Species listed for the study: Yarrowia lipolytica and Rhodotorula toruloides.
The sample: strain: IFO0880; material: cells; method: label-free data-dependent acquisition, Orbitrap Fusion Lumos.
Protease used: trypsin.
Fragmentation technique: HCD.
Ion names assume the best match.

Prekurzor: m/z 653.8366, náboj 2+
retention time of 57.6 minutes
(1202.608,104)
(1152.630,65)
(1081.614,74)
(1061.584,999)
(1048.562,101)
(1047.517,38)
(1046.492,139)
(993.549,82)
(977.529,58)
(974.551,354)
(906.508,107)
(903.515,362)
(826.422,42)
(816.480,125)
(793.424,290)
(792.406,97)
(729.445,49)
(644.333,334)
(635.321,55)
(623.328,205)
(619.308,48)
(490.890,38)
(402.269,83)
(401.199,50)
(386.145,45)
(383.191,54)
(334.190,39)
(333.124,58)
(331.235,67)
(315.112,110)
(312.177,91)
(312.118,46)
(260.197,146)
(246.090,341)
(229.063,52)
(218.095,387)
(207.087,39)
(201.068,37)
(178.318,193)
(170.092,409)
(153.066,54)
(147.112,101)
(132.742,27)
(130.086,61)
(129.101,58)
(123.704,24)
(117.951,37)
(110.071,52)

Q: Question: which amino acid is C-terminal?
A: Lysine (K).

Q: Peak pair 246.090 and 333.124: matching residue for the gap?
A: Spacing 87.034 -> serine (S), residue mass 87.032.

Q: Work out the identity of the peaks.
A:
147.112 y1 +K
331.235 y3 +LA
402.269 y4 +A
729.445 y7 +DVL
816.480 y8 +S
903.515 y9 +S
974.551 y10 +A
1061.584 y11 +S
246.090 b2 +NM
333.124 b3 +S
129.101 y1-H2O
130.086 y1-NH3
229.063 b2-NH3
315.112 b3-H2O
386.145 b4-H2O
218.095 a2

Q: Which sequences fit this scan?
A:
#1 NMSASSDVLALAK [high]

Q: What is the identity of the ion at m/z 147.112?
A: The peak at m/z 147.112 is the ion y1, which here means the last residue (K), charge 1+.

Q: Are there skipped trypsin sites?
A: The peptide contains none.

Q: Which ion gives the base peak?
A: The identity of the m/z 1061.584 peak is y11: the last 11 residues (SASSDVLALAK), charge 1+.

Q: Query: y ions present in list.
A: y1, y3, y4, y7, y8, y9, y10 and y11.